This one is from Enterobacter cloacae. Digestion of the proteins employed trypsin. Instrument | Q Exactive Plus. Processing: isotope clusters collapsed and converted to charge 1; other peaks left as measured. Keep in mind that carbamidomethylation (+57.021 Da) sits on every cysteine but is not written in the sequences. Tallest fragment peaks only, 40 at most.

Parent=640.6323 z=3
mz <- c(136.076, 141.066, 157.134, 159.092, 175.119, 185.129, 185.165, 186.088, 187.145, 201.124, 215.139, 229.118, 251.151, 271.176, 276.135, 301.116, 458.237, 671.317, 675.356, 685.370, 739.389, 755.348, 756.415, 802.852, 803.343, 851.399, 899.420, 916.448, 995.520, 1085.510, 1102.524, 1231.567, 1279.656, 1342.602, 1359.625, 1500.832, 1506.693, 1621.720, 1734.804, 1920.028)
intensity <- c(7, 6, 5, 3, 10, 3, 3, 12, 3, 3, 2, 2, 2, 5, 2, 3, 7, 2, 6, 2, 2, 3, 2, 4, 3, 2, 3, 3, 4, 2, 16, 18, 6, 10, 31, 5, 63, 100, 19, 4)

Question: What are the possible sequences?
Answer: GGALDFQEWCAARPGER
How sure: secure, 99%

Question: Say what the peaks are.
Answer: y13 1621.720; y12 1506.693; y11 1359.625; y14 1734.804; y10 1231.567; y9 1102.524; b3 186.088; y11-NH3 1342.602; y1 175.119; y4 458.237; internal AL-CO 157.134; y13-NH3 2+ 802.852; y8-NH3 899.420; y8 916.448; y13-NH3 2+ isotope 803.343; internal LD-CO 201.124; internal AL 185.129; imm W 159.092; y7-NH3 739.389; b7-H2O 671.317; internal LD 229.118; y7 756.415; internal FQ 276.135; y6 685.370